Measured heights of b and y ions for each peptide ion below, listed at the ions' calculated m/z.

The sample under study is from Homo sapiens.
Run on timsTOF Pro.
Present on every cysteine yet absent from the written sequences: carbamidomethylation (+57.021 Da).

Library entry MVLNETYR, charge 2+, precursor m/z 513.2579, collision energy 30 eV
338.1823|100 (y(2))
439.2299|49 (y(3))
458.2432|60 (b(4))
568.2726|78 (y(4))
587.2858|51 (b(5))
682.3155|87 (y(5))
795.3995|80 (y(6))
894.4680|25 (y(7))

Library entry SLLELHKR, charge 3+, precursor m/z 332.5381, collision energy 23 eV
398.2454|100 (y(6)++)
440.2728|53 (y(3))
553.3569|32 (y(4))
682.3995|7 (y(5))
795.4835|60 (y(6))

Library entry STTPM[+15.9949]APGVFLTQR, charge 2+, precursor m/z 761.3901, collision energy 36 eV
290.1347|63 (b(3))
303.1775|65 (y(2))
404.2252|65 (y(3))
517.3093|63 (y(4))
534.2228|31 (b(5))
605.2599|58 (b(6))
664.3777|100 (y(5))
763.4461|26 (y(6))
820.4676|40 (y(7))
917.5203|73 (y(8))
988.5574|60 (y(9))
1135.5929|64 (y(10))
1232.6456|47 (y(11))

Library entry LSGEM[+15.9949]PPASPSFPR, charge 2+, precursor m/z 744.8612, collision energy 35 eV
387.1874|57 (b(4))
419.2401|53 (y(3))
534.2228|66 (b(5))
603.3250|47 (y(5))
690.3569|53 (y(6))
761.3940|58 (y(7))
799.3655|86 (b(8))
858.4468|55 (y(8))
886.3975|43 (b(9))
955.4996|100 (y(9))

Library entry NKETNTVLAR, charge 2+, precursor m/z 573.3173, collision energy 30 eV
359.2401|86 (y(3))
372.1878|60 (b(3))
458.3085|100 (y(4))
559.3562|77 (y(5))
673.3992|66 (y(6))
688.3260|90 (b(6))
774.4468|65 (y(7))
787.3945|62 (b(7))
903.4894|45 (y(8))

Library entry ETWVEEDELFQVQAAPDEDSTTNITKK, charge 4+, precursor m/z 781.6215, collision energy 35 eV
376.2554|37 (y(3))
403.2425|36 (y(7)++)
417.1768|39 (b(3))
489.3395|24 (y(4))
516.2453|24 (b(4))
603.3824|44 (y(5))
645.2878|28 (b(5))
674.8332|100 (y(12)++)
704.4301|50 (y(6))
710.3517|37 (y(13)++)
745.8703|45 (y(14)++)
774.3304|5 (b(6))
805.4778|22 (y(7))
809.8996|48 (y(15)++)
859.4338|4 (y(16)++)
889.3574|20 (b(7))
892.5098|29 (y(8))
923.4631|28 (y(17)++)
996.9973|29 (y(18)++)
1007.5367|26 (y(9))
1018.4000|45 (b(8))
1131.4840|30 (b(9))
1136.5793|15 (y(10))
1304.6167|24 (y(23)++)
1348.6591|18 (y(12))
1406.6111|33 (b(11))
1419.6962|20 (y(13))

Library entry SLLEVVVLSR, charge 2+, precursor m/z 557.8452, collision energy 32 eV
201.1234|24 (b(2))
262.1510|46 (y(2))
314.2074|27 (b(3))
375.2350|29 (y(3))
443.2500|12 (b(4))
474.3035|55 (y(4))
542.3184|35 (b(5))
573.3719|65 (y(5))
641.3868|10 (b(6))
672.4403|100 (y(6))
740.4553|36 (b(7))
801.4828|60 (y(7))
914.5670|68 (y(8))

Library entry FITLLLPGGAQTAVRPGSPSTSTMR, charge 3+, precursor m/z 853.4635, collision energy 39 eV
261.1598|28 (b(2))
362.2074|45 (b(3))
475.2915|24 (b(4))
588.3755|40 (b(5))
595.2868|57 (y(5))
682.3188|28 (y(6))
701.4597|35 (b(6))
724.3698|55 (y(14)++)
779.3716|36 (y(7))
788.3990|20 (y(15)++)
852.4283|44 (y(17)++)
880.9390|38 (y(18)++)
929.4655|100 (y(19)++)
983.5924|33 (b(10))
986.0074|35 (y(20)++)
1020.4778|24 (y(10))
1042.5494|56 (y(21)++)
1149.6154|11 (y(23)++)
1635.9581|4 (b(16))

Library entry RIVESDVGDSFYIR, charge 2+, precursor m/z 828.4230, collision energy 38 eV
451.2664|24 (y(3))
498.3035|100 (b(4))
685.3668|80 (y(5))
700.3624|81 (b(6))
971.4792|26 (b(9))
1071.5105|63 (y(9))